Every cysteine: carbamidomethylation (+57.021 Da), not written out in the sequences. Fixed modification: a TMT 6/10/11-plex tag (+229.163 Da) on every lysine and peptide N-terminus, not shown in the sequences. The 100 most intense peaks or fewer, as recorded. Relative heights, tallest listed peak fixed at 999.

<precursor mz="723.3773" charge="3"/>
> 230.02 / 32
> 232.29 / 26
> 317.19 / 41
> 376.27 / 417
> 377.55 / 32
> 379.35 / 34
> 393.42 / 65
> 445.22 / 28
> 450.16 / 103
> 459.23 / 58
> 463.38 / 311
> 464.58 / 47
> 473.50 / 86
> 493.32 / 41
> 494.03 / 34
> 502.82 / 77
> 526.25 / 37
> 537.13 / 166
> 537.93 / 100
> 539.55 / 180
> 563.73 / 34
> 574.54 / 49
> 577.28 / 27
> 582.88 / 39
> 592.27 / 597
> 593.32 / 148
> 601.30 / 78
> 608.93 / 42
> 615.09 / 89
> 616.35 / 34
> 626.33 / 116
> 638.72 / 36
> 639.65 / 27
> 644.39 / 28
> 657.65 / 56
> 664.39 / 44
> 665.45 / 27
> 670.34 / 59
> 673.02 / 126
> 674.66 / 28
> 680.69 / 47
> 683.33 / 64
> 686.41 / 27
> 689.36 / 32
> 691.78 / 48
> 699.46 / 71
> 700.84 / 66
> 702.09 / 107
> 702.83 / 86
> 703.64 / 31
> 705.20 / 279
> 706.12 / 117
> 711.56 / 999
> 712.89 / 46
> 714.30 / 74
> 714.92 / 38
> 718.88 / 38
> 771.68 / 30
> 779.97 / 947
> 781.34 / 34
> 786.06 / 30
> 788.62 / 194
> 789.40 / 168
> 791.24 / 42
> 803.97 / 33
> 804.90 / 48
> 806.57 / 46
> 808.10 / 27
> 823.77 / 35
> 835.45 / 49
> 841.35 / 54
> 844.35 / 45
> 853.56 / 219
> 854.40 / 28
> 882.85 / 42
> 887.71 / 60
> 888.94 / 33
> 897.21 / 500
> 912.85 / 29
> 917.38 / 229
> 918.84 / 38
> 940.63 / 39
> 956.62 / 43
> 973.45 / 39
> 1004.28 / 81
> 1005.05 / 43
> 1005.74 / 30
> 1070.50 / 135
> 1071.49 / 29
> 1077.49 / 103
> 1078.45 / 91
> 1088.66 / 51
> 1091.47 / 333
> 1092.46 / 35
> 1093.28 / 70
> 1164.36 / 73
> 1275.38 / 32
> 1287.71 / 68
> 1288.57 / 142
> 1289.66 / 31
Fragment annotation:
376.27	y1+
463.38	y2+
592.27	y3+
1077.49	y8+
539.55	y8++
582.88	y9++
626.33	y10++
317.19	b1+
917.38	b6+
1004.28	b7+
1091.47	b8+
853.56	b14++
897.21	b15++
445.22	y2-H2O+
537.13	b8-H2O++
673.02	b11-H2O++
779.97	b13-H2O++
593.32	y3+ M+1
1092.46	b8+ M+1
Rank 1: SPCETISSPSSTLESK [secure]
PTMs: only the fixed ones; Molecular formula: C85[13C]8H156N20[15N]2O34S; Mass error: +0.8 ppm; Intensity explained: 45%; Backbone bonds with an ion: 7 of 15; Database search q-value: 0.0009; Precursor neutral mass: 2167.110 Da

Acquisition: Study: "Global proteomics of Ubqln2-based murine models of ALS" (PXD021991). Organisms in this study: Homo sapiens and Mus musculus. Conditions of this sample: material: hippocampus; tmt channels: Ubqln2 knockout and wild type littermates mixed; method: TMT10-plex SPS-MS3, Orbitrap Fusion; fraction: 1. The peptides result from digestion with trypsin. Tandem mass spectra were obtained by CID. Fragments were measured at unit resolution, so match them within 0.5 m/z.